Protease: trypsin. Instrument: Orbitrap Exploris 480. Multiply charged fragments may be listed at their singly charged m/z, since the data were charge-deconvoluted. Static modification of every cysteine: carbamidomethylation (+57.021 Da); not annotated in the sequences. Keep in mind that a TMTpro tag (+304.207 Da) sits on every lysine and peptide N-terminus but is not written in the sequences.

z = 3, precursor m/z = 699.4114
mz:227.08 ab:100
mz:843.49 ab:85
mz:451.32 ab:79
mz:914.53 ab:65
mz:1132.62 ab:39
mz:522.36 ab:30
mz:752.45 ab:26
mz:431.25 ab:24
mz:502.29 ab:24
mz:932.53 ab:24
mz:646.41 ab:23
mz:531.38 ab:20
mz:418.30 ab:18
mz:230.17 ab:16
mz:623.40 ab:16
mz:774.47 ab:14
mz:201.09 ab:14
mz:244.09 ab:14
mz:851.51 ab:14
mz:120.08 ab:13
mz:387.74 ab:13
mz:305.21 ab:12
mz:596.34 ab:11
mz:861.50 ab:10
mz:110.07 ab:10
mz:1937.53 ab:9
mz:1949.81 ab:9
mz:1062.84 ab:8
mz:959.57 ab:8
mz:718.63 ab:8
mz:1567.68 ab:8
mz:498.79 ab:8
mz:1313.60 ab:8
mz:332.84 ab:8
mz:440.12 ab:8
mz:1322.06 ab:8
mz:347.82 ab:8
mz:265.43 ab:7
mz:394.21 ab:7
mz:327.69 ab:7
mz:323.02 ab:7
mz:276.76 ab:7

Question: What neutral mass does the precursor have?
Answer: With 1.00728 as the proton mass, (m/z − 1.00728) × 3 = 2095.212 Da.

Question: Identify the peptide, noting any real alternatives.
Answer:
* LIDQSAAEIVETAK	secure

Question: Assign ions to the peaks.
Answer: 451.32: y1, 522.36: y2, 623.40: y3, 752.45: y4, 851.51: y5, 418.30: b1, 531.38: b2, 646.41: b3, 774.47: b4, 861.50: b5, 932.53: b6, 1132.62: b8, 843.49: b5-H2O, 914.53: b6-H2O, 201.09: int. AE, 244.09: int. DQ, 305.21: intact tag